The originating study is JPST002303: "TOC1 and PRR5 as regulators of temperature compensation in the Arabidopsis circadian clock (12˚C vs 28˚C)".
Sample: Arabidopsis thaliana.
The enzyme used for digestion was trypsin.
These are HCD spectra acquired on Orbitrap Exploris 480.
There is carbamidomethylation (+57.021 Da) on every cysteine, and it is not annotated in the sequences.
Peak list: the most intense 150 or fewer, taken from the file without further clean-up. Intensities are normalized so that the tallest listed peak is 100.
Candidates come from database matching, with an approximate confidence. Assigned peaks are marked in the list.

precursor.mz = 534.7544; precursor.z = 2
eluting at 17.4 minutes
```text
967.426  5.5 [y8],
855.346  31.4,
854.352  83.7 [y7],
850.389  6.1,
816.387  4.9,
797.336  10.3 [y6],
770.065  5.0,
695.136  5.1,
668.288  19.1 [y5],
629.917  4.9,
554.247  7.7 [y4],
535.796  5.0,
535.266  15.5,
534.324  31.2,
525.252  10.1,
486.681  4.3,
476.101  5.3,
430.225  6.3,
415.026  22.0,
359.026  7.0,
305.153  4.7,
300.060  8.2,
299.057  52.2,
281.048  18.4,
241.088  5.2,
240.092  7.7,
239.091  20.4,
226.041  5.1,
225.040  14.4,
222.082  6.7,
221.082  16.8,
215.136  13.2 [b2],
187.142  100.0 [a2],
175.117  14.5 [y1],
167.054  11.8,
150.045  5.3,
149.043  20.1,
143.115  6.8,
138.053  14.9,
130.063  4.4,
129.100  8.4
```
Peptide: TLGENYSER
Match probability: 90%
Competing matches: n/a
Share of listed intensity explained: 39% | Backbone bonds with an ion: 6 of 8 | Precursor neutral mass: 1067.494 Da | Stretches of unproven order: Y6-E8